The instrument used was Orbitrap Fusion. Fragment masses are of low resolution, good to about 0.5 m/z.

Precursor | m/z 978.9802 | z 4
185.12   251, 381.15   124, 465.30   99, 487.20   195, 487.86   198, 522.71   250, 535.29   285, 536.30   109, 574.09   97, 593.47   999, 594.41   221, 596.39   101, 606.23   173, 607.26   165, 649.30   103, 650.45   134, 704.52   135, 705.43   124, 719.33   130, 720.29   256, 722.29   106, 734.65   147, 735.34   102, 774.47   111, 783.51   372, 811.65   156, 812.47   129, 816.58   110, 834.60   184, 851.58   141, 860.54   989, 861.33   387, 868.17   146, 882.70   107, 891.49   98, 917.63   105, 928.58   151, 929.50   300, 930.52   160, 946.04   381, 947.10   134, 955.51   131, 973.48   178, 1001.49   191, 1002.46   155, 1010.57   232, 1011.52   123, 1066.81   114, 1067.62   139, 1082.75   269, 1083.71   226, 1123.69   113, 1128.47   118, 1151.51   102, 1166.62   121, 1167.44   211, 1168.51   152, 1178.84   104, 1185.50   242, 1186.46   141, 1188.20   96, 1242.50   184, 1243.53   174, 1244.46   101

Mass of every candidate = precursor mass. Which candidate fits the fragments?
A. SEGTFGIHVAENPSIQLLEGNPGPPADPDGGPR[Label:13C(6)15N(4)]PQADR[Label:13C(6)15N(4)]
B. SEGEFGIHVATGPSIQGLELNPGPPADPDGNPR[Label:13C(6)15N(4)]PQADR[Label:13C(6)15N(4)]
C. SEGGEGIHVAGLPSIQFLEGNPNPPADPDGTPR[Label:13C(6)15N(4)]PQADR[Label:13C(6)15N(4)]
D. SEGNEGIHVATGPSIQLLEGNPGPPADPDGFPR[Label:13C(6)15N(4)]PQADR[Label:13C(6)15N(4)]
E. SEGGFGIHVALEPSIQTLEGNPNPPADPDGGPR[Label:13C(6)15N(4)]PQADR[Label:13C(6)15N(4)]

It is A, SEGTFGIHVAENPSIQLLEGNPGPPADPDGGPR[Label:13C(6)15N(4)]PQADR[Label:13C(6)15N(4)]. Counting the matched b and y ions gives 27 for A, 20 for B, 6 for C, 8 for D and 17 for E.

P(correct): 0.99
Ion assignments: y1 (185.12) | y9^2 (487.20) | y11^2 (593.47) | y5 (596.39) | y15^2 (783.51) | b16^2 (834.60) | y17^2 (860.54) | y18^2 (917.63) | b9 (928.58) | y27^3 (929.50) | y19^2 (946.04) | y9-H2O (955.51) | y9 (973.48) | y20^2 (1010.57) | y22^2 (1123.69) | b11 (1128.47) | y11 (1185.50) | y11 13C (1186.46) | b12 (1242.50) | b12 13C (1243.53)